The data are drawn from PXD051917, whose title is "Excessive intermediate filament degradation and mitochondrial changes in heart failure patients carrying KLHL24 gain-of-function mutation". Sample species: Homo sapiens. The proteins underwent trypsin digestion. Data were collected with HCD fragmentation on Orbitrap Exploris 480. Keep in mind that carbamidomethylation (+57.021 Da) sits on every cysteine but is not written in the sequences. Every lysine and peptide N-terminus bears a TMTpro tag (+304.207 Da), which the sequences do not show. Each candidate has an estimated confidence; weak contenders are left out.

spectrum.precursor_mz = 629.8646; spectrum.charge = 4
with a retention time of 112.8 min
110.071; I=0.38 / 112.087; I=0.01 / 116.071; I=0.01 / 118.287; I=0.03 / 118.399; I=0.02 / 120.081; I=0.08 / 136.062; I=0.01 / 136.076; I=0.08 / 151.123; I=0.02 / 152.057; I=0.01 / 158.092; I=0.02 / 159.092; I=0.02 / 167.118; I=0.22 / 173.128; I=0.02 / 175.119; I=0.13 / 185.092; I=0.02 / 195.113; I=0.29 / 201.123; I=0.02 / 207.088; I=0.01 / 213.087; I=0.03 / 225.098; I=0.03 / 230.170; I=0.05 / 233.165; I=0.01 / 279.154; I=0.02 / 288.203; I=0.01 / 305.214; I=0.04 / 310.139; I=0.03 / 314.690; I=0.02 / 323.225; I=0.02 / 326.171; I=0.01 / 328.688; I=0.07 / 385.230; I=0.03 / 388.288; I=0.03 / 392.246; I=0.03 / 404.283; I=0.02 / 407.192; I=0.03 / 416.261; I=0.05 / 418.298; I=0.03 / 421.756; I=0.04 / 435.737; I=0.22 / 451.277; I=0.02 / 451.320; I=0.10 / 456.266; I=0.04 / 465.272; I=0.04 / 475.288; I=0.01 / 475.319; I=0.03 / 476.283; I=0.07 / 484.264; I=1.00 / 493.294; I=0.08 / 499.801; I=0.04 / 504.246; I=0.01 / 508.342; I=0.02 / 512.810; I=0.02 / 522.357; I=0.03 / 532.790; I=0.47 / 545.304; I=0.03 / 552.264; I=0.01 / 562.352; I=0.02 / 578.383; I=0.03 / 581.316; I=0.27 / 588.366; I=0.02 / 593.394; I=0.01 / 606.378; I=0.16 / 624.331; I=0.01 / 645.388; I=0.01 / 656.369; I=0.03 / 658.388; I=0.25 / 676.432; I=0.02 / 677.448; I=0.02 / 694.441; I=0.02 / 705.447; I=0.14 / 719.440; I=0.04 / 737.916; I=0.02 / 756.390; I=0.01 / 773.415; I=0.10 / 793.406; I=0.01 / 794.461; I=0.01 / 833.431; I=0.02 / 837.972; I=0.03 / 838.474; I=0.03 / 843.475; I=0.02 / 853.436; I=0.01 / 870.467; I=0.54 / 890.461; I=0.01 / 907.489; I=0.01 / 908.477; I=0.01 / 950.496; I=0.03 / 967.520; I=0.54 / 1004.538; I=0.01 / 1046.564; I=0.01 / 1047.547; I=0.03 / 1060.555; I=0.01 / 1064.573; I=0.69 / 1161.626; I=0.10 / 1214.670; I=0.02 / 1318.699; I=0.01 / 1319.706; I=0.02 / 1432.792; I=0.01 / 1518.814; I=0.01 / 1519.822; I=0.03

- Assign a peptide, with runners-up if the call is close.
  STLVHSLFLTDLYKDR
Match confidence: very strong

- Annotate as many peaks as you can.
  175.119	y1
499.801	y5^2+
1214.670	y7
737.916	y9^2+
794.461	y10^2+
837.972	y11^2+
392.246	b1
493.294	b2
606.378	b3
705.447	b4
421.756	b5^2+
465.272	b6^2+
158.092	y1-NH3
475.288	b2-H2O
588.366	b3-H2O
456.266	b6-H2O^2+
512.810	b7-H2O^2+
578.383	a3
677.448	a4
110.071	immonium H
112.087	immonium R-NH3
120.081	immonium F
136.076	immonium Y
305.214	tag ion
838.474	y11^2+ iso1

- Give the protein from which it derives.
  Septin-5 (SEPTIN5, Q99719), residues 58 to 73.